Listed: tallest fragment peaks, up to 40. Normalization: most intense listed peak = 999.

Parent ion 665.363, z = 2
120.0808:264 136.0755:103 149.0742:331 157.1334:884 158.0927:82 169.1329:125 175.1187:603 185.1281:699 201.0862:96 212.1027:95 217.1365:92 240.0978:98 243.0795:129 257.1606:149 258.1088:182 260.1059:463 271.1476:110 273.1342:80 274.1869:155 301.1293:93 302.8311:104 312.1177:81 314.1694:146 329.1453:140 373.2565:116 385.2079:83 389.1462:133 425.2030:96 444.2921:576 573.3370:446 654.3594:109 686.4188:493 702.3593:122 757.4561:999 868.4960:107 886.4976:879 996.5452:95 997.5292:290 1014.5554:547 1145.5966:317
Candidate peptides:
1. ALMQEALEAVVR | secure
Formula: C57H100N16O18S | Theoretical neutral mass: 1328.7122 Da | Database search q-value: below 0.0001 | Precursor neutral mass: 1328.711 Da
Fragment annotation:
120.0808 264 unassigned
136.0755 103 unassigned
149.0742 331 unassigned
157.1334 884 a2
158.0927 82 y1-NH3
169.1329 125 unassigned
175.1187 603 y1
185.1281 699 b2
201.0862 96 internal-EA
212.1027 95 unassigned
217.1365 92 unassigned
240.0978 98 internal-QE-H2O
243.0795 129 unassigned
257.1606 149 y2-NH3
258.1088 182 internal-QE
260.1059 463 internal-MQ
271.1476 110 unassigned
273.1342 80 unassigned
274.1869 155 y2
301.1293 93 unassigned
302.8311 104 unassigned
312.1177 81 unassigned
314.1694 146 internal-EAL
329.1453 140 internal-QEA
373.2565 116 y3
385.2079 83 internal-ALEA
389.1462 133 internal-MQE
425.2030 96 unassigned
444.2921 576 y4
573.3370 446 y5
654.3594 109 unassigned
686.4188 493 y6
702.3593 122 unassigned
757.4561 999 y7
868.4960 107 unassigned
886.4976 879 y8
996.5452 95 y9-H2O
997.5292 290 y9-NH3
1014.5554 547 y9
1145.5966 317 y10

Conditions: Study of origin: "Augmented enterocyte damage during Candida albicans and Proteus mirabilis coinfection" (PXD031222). The study covers Candida albicans and Proteus mirabilis HI4320. Sample conditions: strain: HI4320; medium: KBM cell culture medium; treatment: none (unconditioned medium); time: 5 h. The peptides come from proteins digested with trypsin. Measurements were performed with Q Exactive HF as the instrument.